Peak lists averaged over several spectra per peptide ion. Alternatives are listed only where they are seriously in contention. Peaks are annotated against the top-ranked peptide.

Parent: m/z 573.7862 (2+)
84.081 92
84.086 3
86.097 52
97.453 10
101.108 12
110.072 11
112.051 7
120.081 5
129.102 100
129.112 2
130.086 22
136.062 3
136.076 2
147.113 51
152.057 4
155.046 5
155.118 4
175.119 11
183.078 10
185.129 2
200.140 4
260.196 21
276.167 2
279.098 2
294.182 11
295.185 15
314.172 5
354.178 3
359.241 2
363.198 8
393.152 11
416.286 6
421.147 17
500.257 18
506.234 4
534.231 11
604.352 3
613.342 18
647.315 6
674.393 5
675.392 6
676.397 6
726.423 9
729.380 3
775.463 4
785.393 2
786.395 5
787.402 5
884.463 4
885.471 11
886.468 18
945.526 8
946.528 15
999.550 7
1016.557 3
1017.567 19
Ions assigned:
m/z 175.119: y1
m/z 276.167: y2
m/z 363.198: y3
m/z 500.257: y4
m/z 613.342: y5
m/z 726.423: y6
m/z 421.147: b4
m/z 534.231: b5
m/z 647.315: b6
m/z 393.152: a4
m/z 506.234: a5
m/z 86.097: imm L/I
m/z 110.072: imm H
m/z 129.112: imm R
ID: Q[Gln->pyro-Glu]GDHLLHSTR
Certainty: very high
Other possibilities: -
Elemental formula: C48H75N17O16
Calculated mass: 1145.5578 Da
Share of listed intensity explained: 26%
Cleavages seen: 6 of 9
Protein match: Chaperone protein DnaK (dnaK, P0A6Y8)
Position in protein: 538-547
Species: Escherichia coli
Order taken from the database: Q1-H4

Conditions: Organism(s): Escherichia coli. Peptide fragmentation: HCD.